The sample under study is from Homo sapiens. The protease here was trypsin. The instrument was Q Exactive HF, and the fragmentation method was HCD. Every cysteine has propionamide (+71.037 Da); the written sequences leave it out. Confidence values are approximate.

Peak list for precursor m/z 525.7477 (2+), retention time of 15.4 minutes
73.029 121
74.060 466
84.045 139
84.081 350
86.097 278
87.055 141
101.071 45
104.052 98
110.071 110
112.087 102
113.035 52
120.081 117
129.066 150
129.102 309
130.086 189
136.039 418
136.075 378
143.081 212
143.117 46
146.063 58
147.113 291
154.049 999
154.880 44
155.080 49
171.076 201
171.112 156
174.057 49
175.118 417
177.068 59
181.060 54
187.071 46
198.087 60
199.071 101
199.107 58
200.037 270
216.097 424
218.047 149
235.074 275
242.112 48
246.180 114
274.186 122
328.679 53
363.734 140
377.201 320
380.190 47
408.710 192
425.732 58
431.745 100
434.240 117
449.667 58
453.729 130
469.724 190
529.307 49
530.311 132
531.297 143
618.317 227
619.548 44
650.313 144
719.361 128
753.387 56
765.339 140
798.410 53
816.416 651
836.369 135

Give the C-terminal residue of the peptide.
R = arginine.

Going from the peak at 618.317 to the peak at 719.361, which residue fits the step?
The spacing of 101.044 matches threonine (T), whose residue mass is 101.048.

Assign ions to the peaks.
175.12 y1, 618.32 y6, 719.36 y7, 816.42 y8, 408.71 y8^2+, 235.07 b2, 798.41 y8-H2O, 171.08 b2-CH4SO, 198.09 internal-SGA-H2O, 216.10 internal-SGA, 74.06 imm(T), 86.10 imm(L/I), 104.05 imm(M), 112.09 imm(R-NH3)

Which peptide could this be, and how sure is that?
1) SM(ox)PTSGALDR (prob. 99%)

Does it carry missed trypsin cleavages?
None were missed.

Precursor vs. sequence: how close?
Against the calculated m/z of 525.7479, the error is -0.3 ppm.